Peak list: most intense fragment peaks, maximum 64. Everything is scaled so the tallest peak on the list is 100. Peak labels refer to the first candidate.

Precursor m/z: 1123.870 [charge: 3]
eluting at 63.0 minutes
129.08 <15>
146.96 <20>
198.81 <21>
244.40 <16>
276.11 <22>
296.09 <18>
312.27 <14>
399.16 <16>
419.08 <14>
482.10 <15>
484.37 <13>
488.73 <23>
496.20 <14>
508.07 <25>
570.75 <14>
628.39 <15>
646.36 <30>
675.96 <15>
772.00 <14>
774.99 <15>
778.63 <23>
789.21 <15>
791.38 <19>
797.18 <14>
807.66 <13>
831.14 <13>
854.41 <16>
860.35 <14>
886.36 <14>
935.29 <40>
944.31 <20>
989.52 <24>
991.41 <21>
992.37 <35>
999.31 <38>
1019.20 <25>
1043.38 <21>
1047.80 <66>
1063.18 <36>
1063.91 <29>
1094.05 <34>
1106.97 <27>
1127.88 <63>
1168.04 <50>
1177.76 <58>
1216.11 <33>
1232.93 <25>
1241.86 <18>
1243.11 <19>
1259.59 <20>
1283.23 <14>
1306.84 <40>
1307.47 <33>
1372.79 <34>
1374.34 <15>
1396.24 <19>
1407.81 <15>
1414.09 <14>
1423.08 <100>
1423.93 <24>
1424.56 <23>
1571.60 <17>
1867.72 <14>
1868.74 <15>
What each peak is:
* 146.96 = y1 +K
* 276.11 = y2 +E
* 646.36 = y5 +EQI
* 991.41 = y9
* 496.20 = y9++
* 886.36 = y16++
* 1867.72 = y17 +P
* 1063.18 = y19++ +EK
* 1127.88 = y20++ +E
* 1306.84 = y23++ +MQV
* 1423.08 = y25++ +TM
* 1571.60 = y28++ +PTV
* 1047.80 = y28+++
* 129.08 = y1-H2O
* 628.39 = y5-H2O
* 860.35 = y7-NH3
* 1168.04 = y21-H2O++
* 399.16 = a4
* 989.52 = a9 or y18-H2O++
* 1868.74 = y17 iso1
Leading candidate: IDPTVTMMQVEEKPDVTYSDVGGCKEQIEK (90%)
Modified residues: none
Formula: C143H233N35O52S3
Residues whose order the peaks leave open: I1-D2, P3-V5, T6-M7, M8-V10, E12-K13, D15-V21, G22-K25, E26-I28

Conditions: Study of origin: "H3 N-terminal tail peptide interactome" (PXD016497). Source organism: Xenopus laevis. Experimental condition: material: egg extract; extract: biotinylated H3.3 N-terminal tail peptide pull-down, streptavidin beads. Enzyme: trypsin. The instrument was Orbitrap Fusion, and the fragmentation method was HCD. Fragment m/z values are accurate only to about 0.5.